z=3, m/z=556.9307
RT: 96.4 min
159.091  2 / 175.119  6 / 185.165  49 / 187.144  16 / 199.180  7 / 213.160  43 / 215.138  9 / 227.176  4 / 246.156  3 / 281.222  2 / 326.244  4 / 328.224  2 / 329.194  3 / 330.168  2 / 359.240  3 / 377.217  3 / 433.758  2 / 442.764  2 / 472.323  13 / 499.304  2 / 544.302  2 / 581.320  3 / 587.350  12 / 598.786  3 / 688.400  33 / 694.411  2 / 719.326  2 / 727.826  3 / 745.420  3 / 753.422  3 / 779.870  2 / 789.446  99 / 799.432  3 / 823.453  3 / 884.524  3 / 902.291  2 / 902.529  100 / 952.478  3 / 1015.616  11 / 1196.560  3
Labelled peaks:
187.144: a2
215.138: b2
175.119: y1
952.478: y7
581.320: y4
1196.560: y9
823.453: y6
598.786: y9 2+
727.826: y11 2+
694.411: y5
719.326: y11-NH3 2+
Peptide candidates: {"TLEEDEEELFKMR": "90%"}
Mods: none | Chemical formula: C71H113N17O27S | Calculated monoisotopic mass: 1667.7713 Da | Precursor error: -0.6 ppm | Intensity explained: 11% | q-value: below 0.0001 | Source protein: Ran-specific GTPase-activating protein (Ranbp1, P34022) | Precursor neutral mass: 1667.770 Da | Residues the ladder does not order: T1-L2, D5-E6, F10-M12
Likely also present: VLITTDLLAR [z=2] - b2 213.160, y2 246.156, b3 326.244, y3 359.240, y4 472.323, y5 587.350, y6 688.400, y7 789.446, y8 902.529, y9 1015.616

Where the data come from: Taxonomy: Mus musculus. The digest was prepared with trypsin. MS instrument: Orbitrap Exploris 480 | fragmentation: HCD.